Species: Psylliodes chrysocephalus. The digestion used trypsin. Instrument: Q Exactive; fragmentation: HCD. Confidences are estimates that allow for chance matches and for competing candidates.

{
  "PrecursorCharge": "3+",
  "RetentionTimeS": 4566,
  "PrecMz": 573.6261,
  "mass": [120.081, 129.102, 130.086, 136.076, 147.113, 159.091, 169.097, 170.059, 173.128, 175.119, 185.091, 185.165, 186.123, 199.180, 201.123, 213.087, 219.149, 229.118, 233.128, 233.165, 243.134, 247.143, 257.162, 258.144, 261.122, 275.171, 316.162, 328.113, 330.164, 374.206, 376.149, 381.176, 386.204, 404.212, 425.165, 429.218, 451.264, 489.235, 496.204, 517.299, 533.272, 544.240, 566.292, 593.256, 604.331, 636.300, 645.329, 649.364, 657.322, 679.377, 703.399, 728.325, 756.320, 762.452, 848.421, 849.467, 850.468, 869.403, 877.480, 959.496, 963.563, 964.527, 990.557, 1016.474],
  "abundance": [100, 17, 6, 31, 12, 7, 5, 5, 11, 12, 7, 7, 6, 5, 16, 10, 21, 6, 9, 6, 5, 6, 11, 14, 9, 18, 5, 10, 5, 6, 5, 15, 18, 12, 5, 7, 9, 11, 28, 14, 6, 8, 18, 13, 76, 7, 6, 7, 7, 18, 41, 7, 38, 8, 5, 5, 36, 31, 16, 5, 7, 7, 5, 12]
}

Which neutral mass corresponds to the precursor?
M = (m/z − 1.00728) × 3 = 1717.856 Da.

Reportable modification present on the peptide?
No modification to report.

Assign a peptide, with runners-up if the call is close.
DPDPAPYLFVSLEQK
Certainty: 0.98

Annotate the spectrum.
147.113 (y1+); 275.171 (y2+); 404.212 (y3+); 517.299 (y4+); 604.331 (y5+); 703.399 (y6+); 850.468 (y7+); 213.087 (b2+); 328.113 (b3+); 425.165 (b4+); 496.204 (b5+); 593.256 (b6+); 756.320 (b7+); 869.403 (b8+); 1016.474 (b9+); 129.102 (y1-H2O+); 130.086 (y1-NH3+); 257.162 (y2-H2O+); 258.144 (y2-NH3+); 386.204 (y3-H2O+); 185.091 (a2+); 728.325 (a7+); 169.097 (PA internal); 173.128 (SL-CO internal); 201.123 (SL internal); 219.149 (FV-CO internal); 233.128 (PY-CO internal); 243.134 (LE internal); 247.143 (FV internal); 261.122 (PY internal); 330.164 (SLE internal); 374.206 (PYL internal); 381.176 (PDPA internal); 120.081 (F immonium); 136.076 (Y immonium)

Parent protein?
Myosin heavy chain, muscle (PSYICH_LOCUS1747, A0A9P0CBR1), residues 11 to 25.

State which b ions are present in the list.
b2, b3, b4, b5, b6, b7, b8 and b9.

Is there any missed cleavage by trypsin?
Zero missed sites.